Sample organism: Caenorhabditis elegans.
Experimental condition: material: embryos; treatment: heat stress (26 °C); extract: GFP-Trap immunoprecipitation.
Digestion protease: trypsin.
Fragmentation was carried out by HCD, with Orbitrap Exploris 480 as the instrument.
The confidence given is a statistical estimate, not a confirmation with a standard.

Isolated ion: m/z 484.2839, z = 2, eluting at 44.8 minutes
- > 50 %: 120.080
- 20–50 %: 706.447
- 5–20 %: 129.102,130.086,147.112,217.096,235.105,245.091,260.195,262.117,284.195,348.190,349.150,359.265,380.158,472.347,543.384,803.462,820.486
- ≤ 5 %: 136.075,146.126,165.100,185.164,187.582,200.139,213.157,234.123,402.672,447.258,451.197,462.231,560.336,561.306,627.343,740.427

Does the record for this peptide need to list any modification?
No, there is none to report.

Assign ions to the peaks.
{"imm(F)": 120.080, "y1-18": 129.102, "y1-17": 130.086, "imm(Y)": 136.075, "y1": 147.112, "internal IV-28": 185.164, "internal IV": 213.157, "a2": 234.123, "internal YA": 235.105, "b2-17": 245.091, "y2": 260.195, "b2": 262.117, "internal AIV": 284.195, "internal YAI": 348.190, "internal NYA": 349.150, "y3": 359.265, "internal YAIV": 447.258, "internal NYAI": 462.231, "y4": 472.347, "y5": 543.384, "y6": 706.447, "y7-17": 803.462, "y7": 820.486}

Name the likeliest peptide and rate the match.
#1 FNYAIVLK (99%)

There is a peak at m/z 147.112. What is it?
The ion y1 gives the peak at m/z 147.112; it corresponds to the last residue (K), charge 1+.

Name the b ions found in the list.
b2.